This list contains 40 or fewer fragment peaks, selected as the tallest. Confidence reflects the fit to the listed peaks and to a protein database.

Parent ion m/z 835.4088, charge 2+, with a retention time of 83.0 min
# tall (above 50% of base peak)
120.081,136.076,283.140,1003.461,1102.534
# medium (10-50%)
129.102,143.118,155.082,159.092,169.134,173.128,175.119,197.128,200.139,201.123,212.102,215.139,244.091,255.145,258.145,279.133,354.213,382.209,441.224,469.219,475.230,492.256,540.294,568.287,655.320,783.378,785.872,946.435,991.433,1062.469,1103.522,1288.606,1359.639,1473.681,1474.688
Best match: VPGGAWVGYQYPGYR
Estimated probability: 0.99
Modifications: none; Chemical formula: C80H108N20O20; Calculated mass: 1668.8049 Da; Error: -1.1 ppm; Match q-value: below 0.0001; Protein: Beta-crystallin B1 (crybb1, Q6DGZ8)
Identified fragments: y8 (1003.461); imm Y (136.076); PGGA internal (283.140); y9 (1102.534); y4 (492.256); PGGAW internal (469.219); PGG internal (212.102); b6 (568.287); y10 (1288.606); y13 isotope (1474.688); y13 (1473.681); imm W (159.092); a6 (540.294); y1 (175.119); y14^2 (785.872); a2 (169.134); y4-NH3 (475.230); b2 (197.128); a5 (354.213); y5 (655.320); b5 (382.209); y6 (783.378); y11 (1359.639); PG internal (155.082); y7 (946.435)

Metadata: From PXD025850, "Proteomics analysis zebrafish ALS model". The material is from Danio rerio. Proteomics of 6 day old zebrafish larvae comparing a stable C9orf72 knockdown line (C9-miR, synthetic miRNA) with wild-type siblings. The study asks how reduced C9orf72 function alters the larval proteome in an ALS/FTD model. Experimental condition: material: whole larvae; time: 6 days post fertilization. Digestion was done with trypsin. What were the spectra measured on? Q Exactive.